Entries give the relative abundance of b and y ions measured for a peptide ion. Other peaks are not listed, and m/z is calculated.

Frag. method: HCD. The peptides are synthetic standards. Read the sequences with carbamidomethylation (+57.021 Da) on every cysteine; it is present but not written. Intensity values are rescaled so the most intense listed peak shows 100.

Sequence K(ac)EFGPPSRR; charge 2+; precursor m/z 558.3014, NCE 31
1. MZ=408.727 i=100.00 ann=y7++
2. MZ=175.119 i=89.99 ann=y1
3. MZ=300.155 i=71.00 ann=b2
4. MZ=941.484 i=31.01 ann=b8
5. MZ=785.383 i=23.00 ann=b7
6. MZ=447.224 i=20.00 ann=b3
7. MZ=945.490 i=20.00 ann=y8
8. MZ=816.448 i=18.99 ann=y7
9. MZ=612.358 i=8.00 ann=y5
10. MZ=669.379 i=6.00 ann=y6
11. MZ=306.682 i=5.00 ann=y5++

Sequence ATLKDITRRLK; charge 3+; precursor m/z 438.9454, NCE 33
1. MZ=571.872 i=100.00 ann=y9++
2. MZ=515.330 i=99.02 ann=y8++
3. MZ=451.283 i=77.00 ann=y7++
4. MZ=393.769 i=38.99 ann=y6++
5. MZ=622.396 i=36.01 ann=y10++
6. MZ=173.092 i=13.00 ann=b2
7. MZ=147.113 i=7.00 ann=y1
8. MZ=529.298 i=4.00 ann=b5
9. MZ=260.197 i=3.00 ann=y2
10. MZ=528.320 i=3.00 ann=b9++
11. MZ=416.298 i=2.00 ann=y3
12. MZ=584.862 i=2.00 ann=b10++
13. MZ=901.558 i=1.00 ann=y7

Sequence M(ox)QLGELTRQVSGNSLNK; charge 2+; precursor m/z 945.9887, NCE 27
1. MZ=946.495 i=100.00 ann=y9
2. MZ=261.156 i=3.00 ann=y2
3. MZ=276.101 i=2.00 ann=b2
4. MZ=719.368 i=2.00 ann=y7
5. MZ=1172.609 i=2.00 ann=b10
6. MZ=389.185 i=1.00 ann=b3

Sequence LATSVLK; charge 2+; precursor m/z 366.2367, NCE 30
1. MZ=547.345 i=100.00 ann=y5
2. MZ=618.382 i=77.98 ann=y6
3. MZ=260.197 i=68.99 ann=y2
4. MZ=147.113 i=40.99 ann=y1
5. MZ=185.128 i=36.01 ann=b2
6. MZ=359.265 i=18.01 ann=y3
7. MZ=446.297 i=18.01 ann=y4
8. MZ=472.277 i=8.00 ann=b5

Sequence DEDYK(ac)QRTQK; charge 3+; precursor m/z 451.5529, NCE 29
1. MZ=554.791 i=100.00 ann=y8++
2. MZ=497.277 i=56.01 ann=y7++
3. MZ=415.746 i=34.01 ann=y6++
4. MZ=245.077 i=22.00 ann=b2
5. MZ=660.379 i=18.01 ann=y5
6. MZ=330.693 i=14.00 ann=y5++
7. MZ=830.484 i=11.00 ann=y6
8. MZ=147.113 i=10.00 ann=y1
9. MZ=619.312 i=7.00 ann=y9++
10. MZ=532.320 i=6.00 ann=y4
11. MZ=360.104 i=4.00 ann=b3
12. MZ=266.664 i=3.00 ann=y4++
13. MZ=376.219 i=3.00 ann=y3
14. MZ=275.171 i=2.00 ann=y2

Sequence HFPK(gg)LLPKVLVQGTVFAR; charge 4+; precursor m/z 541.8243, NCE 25
1. MZ=650.362 i=100.00 ann=y6
2. MZ=393.224 i=81.98 ann=y3
3. MZ=693.935 i=60.99 ann=b11++
4. MZ=644.400 i=58.01 ann=b10++
5. MZ=492.293 i=49.00 ann=y4
6. MZ=425.750 i=41.99 ann=b6++
7. MZ=657.898 i=37.99 ann=y12++
8. MZ=285.135 i=34.01 ann=b2
9. MZ=850.493 i=24.00 ann=b6
10. MZ=593.341 i=20.00 ann=y5
11. MZ=778.421 i=18.01 ann=y7
12. MZ=505.645 i=15.00 ann=b12+++
13. MZ=587.858 i=14.00 ann=b9++
14. MZ=786.475 i=13.00 ann=b13++
15. MZ=757.964 i=12.00 ann=b12++
16. MZ=369.208 i=11.00 ann=b5++
17. MZ=737.409 i=11.00 ann=b5
18. MZ=836.998 i=10.00 ann=b14++
19. MZ=246.156 i=9.00 ann=y2
20. MZ=462.959 i=9.00 ann=b11+++
21. MZ=624.325 i=9.00 ann=b4
22. MZ=246.650 i=7.00 ann=y4++
23. MZ=389.714 i=7.00 ann=y7++
24. MZ=524.652 i=5.00 ann=b13+++
25. MZ=558.335 i=5.00 ann=b14+++
26. MZ=175.119 i=4.00 ann=y1
27. MZ=297.174 i=4.00 ann=y5++
28. MZ=429.936 i=4.00 ann=b10+++
29. MZ=714.440 i=4.00 ann=y13++
30. MZ=197.116 i=3.00 ann=y3++
31. MZ=312.666 i=3.00 ann=b4++
32. MZ=474.277 i=3.00 ann=b7++
33. MZ=770.982 i=3.00 ann=y14++
34. MZ=325.685 i=2.00 ann=y6++
35. MZ=438.935 i=2.00 ann=y12+++
36. MZ=640.380 i=2.00 ann=b16+++
37. MZ=877.489 i=2.00 ann=y8
38. MZ=990.573 i=2.00 ann=y9
39. MZ=1089.641 i=1.00 ann=y10

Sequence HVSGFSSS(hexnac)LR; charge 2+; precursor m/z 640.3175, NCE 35
1. MZ=1043.500 i=100.00 ann=y8
2. MZ=237.135 i=49.00 ann=b2
3. MZ=1142.569 i=25.00 ann=y9
4. MZ=956.468 i=11.00 ann=y7
5. MZ=175.119 i=7.00 ann=y1
6. MZ=752.378 i=5.00 ann=y5
7. MZ=899.447 i=3.00 ann=y6
8. MZ=324.167 i=2.00 ann=b3
9. MZ=528.257 i=1.00 ann=b5

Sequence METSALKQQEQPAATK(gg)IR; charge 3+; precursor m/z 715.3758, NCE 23
1. MZ=870.516 i=100.00 ann=y7
2. MZ=435.761 i=64.01 ann=y7++
3. MZ=942.518 i=45.00 ann=y16++
4. MZ=637.806 i=39.99 ann=b11++
5. MZ=261.090 i=26.00 ann=b2
6. MZ=1274.604 i=23.00 ann=b11
7. MZ=891.995 i=16.00 ann=y15++
8. MZ=702.426 i=15.00 ann=y5
9. MZ=812.960 i=15.00 ann=y13++
10. MZ=1146.546 i=14.00 ann=b10
11. MZ=631.389 i=12.00 ann=y4
12. MZ=756.418 i=11.00 ann=y12++
13. MZ=573.777 i=10.00 ann=b10++
14. MZ=773.463 i=8.00 ann=y6
15. MZ=848.479 i=8.00 ann=y14++
16. MZ=362.138 i=7.00 ann=b3
17. MZ=633.291 i=7.00 ann=b6
18. MZ=998.574 i=7.00 ann=y8
19. MZ=757.369 i=6.00 ann=b14++
20. MZ=1007.040 i=6.00 ann=y17++
21. MZ=520.207 i=5.00 ann=b5
22. MZ=721.851 i=5.00 ann=b13++
23. MZ=1017.503 i=5.00 ann=b9
24. MZ=288.203 i=3.00 ann=y2
25. MZ=499.791 i=3.00 ann=y8++
26. MZ=509.255 i=3.00 ann=b9++
27. MZ=686.332 i=3.00 ann=b12++
28. MZ=889.445 i=3.00 ann=b8
29. MZ=175.119 i=2.00 ann=y1
30. MZ=530.341 i=2.00 ann=y3
31. MZ=692.371 i=2.00 ann=y11++
32. MZ=1127.617 i=2.00 ann=y9
33. MZ=564.312 i=1.00 ann=y9++
34. MZ=928.962 i=1.00 ann=b16++

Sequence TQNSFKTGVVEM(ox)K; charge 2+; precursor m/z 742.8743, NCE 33
1. MZ=230.114 i=100.00 ann=b2
2. MZ=294.148 i=64.65 ann=y2
3. MZ=779.397 i=30.49 ann=y7
4. MZ=1255.635 i=28.05 ann=y11
5. MZ=522.259 i=23.17 ann=y4
6. MZ=907.492 i=23.17 ann=y8
7. MZ=147.113 i=21.95 ann=y1
8. MZ=628.321 i=21.95 ann=y11++
9. MZ=963.489 i=19.51 ann=b9
10. MZ=344.156 i=18.30 ann=b3
11. MZ=423.191 i=18.30 ann=y3
12. MZ=431.188 i=17.08 ann=b4
13. MZ=678.349 i=17.08 ann=y6
14. MZ=1062.558 i=14.64 ann=b10
15. MZ=1054.560 i=13.42 ann=y9
16. MZ=1141.592 i=13.42 ann=y10
17. MZ=578.257 i=10.97 ann=b5
18. MZ=807.400 i=10.97 ann=b7
19. MZ=706.352 i=7.32 ann=b6
20. MZ=864.421 i=6.10 ann=b8
21. MZ=692.350 i=4.88 ann=y12++
22. MZ=621.328 i=3.66 ann=y5
23. MZ=454.250 i=2.44 ann=y8++
24. MZ=482.248 i=2.44 ann=b9++
25. MZ=531.783 i=2.44 ann=b10++
26. MZ=1338.636 i=2.44 ann=b12
27. MZ=527.784 i=1.22 ann=y9++
28. MZ=571.300 i=1.22 ann=y10++

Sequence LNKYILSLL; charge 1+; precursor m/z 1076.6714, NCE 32
1. MZ=519.293 i=100.00 ann=b4
2. MZ=632.377 i=98.00 ann=b5
3. MZ=745.461 i=46.00 ann=b6
4. MZ=356.229 i=41.99 ann=b3
5. MZ=832.493 i=30.00 ann=b7
6. MZ=945.577 i=25.00 ann=b8
7. MZ=228.134 i=13.00 ann=b2
8. MZ=849.544 i=8.00 ann=y7
9. MZ=332.218 i=4.00 ann=y3

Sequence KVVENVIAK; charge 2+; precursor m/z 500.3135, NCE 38
1. MZ=772.456 i=100.00 ann=y7
2. MZ=218.150 i=87.49 ann=y2
3. MZ=147.113 i=59.34 ann=y1
4. MZ=331.234 i=59.34 ann=y3
5. MZ=669.393 i=46.87 ann=b6
6. MZ=871.525 i=43.75 ann=y8
7. MZ=673.388 i=34.36 ann=y6
8. MZ=570.325 i=25.00 ann=b5
9. MZ=544.345 i=21.87 ann=y5
10. MZ=228.171 i=15.62 ann=b2
11. MZ=430.302 i=15.62 ann=y4
12. MZ=327.239 i=9.37 ann=b3
13. MZ=782.477 i=9.37 ann=b7

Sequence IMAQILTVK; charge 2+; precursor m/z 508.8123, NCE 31
1. MZ=772.493 i=100.00 ann=y7
2. MZ=903.533 i=35.01 ann=y8
3. MZ=245.132 i=22.00 ann=b2
4. MZ=347.229 i=16.00 ann=y3
5. MZ=573.397 i=15.00 ann=y5
6. MZ=701.456 i=13.00 ann=y6
7. MZ=460.313 i=12.00 ann=y4
8. MZ=147.113 i=7.00 ann=y1
9. MZ=444.228 i=5.00 ann=b4
10. MZ=246.181 i=3.00 ann=y2
11. MZ=316.169 i=3.00 ann=b3
12. MZ=557.312 i=2.00 ann=b5